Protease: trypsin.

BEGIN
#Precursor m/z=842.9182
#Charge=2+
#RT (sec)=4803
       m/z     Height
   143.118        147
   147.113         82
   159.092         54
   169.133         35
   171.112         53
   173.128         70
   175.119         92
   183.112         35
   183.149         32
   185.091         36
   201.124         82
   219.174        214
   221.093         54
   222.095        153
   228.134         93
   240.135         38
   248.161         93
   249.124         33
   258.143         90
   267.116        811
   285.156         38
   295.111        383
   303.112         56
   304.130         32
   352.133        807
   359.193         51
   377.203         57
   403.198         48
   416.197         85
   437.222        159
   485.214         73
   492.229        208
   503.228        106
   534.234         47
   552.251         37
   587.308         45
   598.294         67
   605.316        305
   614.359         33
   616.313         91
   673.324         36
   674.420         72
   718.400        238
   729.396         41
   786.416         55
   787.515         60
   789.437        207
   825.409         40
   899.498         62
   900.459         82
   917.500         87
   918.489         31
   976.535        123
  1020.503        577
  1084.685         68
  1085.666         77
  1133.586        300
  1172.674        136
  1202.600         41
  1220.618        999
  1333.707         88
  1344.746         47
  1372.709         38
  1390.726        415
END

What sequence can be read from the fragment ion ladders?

Precursor m/z 842.9182 at 2+ works out to 1683.822 Da neutral mass.

y series from the C-terminal end, starting value H2O + H+ (19.018):
y1 147.113: +128.095 = K
y2 248.161: +101.048 = T
y3 377.203: +129.042 = E
y4 492.229: +115.026 = D
y5 605.316: +113.087 = L/I
y6 718.400: +113.084 = L/I
y7 789.437: +71.037 = A
y8 917.500: +128.063 = Q
y9 1020.503: +103.003 = C
y10 1133.586: +113.083 = L/I
y11 1220.618: +87.032 = S
y12 1333.707: +113.089 = L/I
y13 1390.726: +57.019 = G
Gap from the last y ion to MH+: 294.10 = a gap that could be F + M(+15.99), or M + Y

We read the b series from the N-terminus, starting from a proton (1.007):
b2 295.111: +294.104 = a gap that could be F + M(+15.99), or M + Y
b3 352.133: +57.022 = G
b5 552.251: +200.118 = a gap that could be L/I + S, or T + V

The steps fix (294.104 Da)GLSLCQALLDETK, where a mass stands for residues that they leave open. L = Leu or Ile.

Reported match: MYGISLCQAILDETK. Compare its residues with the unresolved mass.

Gap 294.104 -> MY (294.104)
Total: 1683.821 Da calculated, 1683.822 Da from the precursor.

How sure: 99%
Annotated peaks:
143.12,internal GI-CO
147.11,y1
171.11,internal GI
173.13,internal IS-CO
183.11,internal IS-H2O
201.12,internal IS
221.09,internal YG
240.14,internal GIS-H2O
248.16,y2
258.14,internal GIS
267.12,a2
295.11,b2
303.11,internal CQA
304.13,internal SLC
352.13,b3
359.19,y3-H2O
377.20,y3
416.20,internal LCQA
492.23,y4
534.23,b5-H2O
552.25,b5
587.31,y5-H2O
605.32,y5
718.40,y6
789.44,y7
900.46,y8-NH3
917.50,y8
1020.50,y9
1133.59,y10
1202.60,y11-H2O
1220.62,y11
1333.71,y12
1372.71,y13-H2O
1390.73,y13